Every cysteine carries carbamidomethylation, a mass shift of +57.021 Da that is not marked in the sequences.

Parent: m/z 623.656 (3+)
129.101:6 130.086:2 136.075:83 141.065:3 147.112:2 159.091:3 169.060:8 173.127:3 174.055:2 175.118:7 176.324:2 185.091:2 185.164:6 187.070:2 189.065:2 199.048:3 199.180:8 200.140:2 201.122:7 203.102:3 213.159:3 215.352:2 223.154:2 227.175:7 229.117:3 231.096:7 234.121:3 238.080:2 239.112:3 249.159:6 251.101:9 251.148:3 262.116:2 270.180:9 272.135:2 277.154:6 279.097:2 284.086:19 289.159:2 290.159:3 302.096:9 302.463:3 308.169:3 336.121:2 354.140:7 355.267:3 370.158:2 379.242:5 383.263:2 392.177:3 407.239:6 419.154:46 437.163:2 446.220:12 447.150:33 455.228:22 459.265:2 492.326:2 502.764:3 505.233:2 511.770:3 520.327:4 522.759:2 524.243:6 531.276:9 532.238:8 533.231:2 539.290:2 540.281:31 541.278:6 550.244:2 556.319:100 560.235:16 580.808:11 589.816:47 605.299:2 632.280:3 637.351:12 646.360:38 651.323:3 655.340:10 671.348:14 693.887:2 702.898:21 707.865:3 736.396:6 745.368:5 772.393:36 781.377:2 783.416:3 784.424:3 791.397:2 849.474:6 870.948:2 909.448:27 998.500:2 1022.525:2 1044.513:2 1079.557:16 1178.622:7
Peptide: EGDYLIVGLHTDPAVNR [99%]
PTMs: none
Theoretical neutral mass: 1867.9428 Da
Matched intensity: 77%
Neutral mass: 1867.946 Da
Residues the ladder does not order: E1-G2, A14-V15
Fragment annotation:
556.319: y5
136.075: immonium Y
589.816: y11++
646.360: y12++
772.393: y7
447.150: b4-H2O
540.281: y10++
909.448: y8
455.228: y8++
702.898: y13++
284.086: b3-H2O
560.235: b5-H2O
1079.557: y10
671.348: y6
446.220: y8-H2O++
637.351: y12-H2O++
580.808: y11-H2O++
531.276: y10-H2O++
251.101: internal DY-CO
270.180: internal IVG
302.096: b3
199.180: internal LI-CO
169.060: b2-H2O
354.140: internal HTD
1178.622: y11
227.175: internal LI
175.118: y1
407.239: internal VGLH
249.159: internal YL-CO
185.164: internal IV-CO
277.154: internal YL
308.169: internal GLH
784.424: y14++
392.177: internal DYL
502.764: y9-H2O++
239.112: internal HT
511.770: y9++
251.148: internal LH
213.159: internal IV
279.097: internal DY
693.887: y13-H2O++
187.070: b2
289.159: y2
383.263: internal LIVG
223.154: internal LH-CO
1022.525: y9
539.290: y5-NH3
272.135: y2-NH3
459.265: y4

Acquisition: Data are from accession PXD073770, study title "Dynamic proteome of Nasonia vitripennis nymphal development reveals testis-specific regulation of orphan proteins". Biological source: Nasonia vitripennis. The digesting enzyme was trypsin. These spectra were measured on Q Exactive HF.